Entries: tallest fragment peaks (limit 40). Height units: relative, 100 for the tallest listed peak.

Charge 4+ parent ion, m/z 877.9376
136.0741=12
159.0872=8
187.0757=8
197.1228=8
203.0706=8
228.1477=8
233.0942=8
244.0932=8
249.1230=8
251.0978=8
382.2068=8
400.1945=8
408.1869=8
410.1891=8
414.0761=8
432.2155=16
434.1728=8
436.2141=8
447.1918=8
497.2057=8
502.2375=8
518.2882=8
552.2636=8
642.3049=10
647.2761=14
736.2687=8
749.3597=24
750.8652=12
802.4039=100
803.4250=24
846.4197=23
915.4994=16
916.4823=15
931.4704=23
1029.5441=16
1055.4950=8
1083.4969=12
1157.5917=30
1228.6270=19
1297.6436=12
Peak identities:
* 802.4039 = y7
* 915.4994 = y8
* 1228.6270 = y12
* 251.0978 = b2
* 1029.5441 = b9
* 1157.5917 = b10
* 1297.6436 = b24^2
* 233.0942 = b2-18
* 400.1945 = b7-18^2
* 750.8652 = b14-17^2
* 244.0932 = DQ internal
* 136.0741 = Y immonium
Peptide call: YSFKGPHLVQSDGTVPFWAYAGNAIPSSDQIR - 60%
Observed mass: 3507.721 Da

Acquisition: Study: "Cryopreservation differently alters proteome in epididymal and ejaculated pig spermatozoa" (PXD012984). Source species: Sus scrofa domesticus. Sperm pellets extracted in urea/thiourea/CHAPS buffer, cleaned by 1D SDS-PAGE, in-gel trypsin digestion; nanoLC C18 180 min gradient on TripleTOF 5600, data-dependent acquisition for the spectral library and SWATH for quantification. The sample: material: spermatozoa. Digested with trypsin. Spectra were acquired on TripleTOF 5600.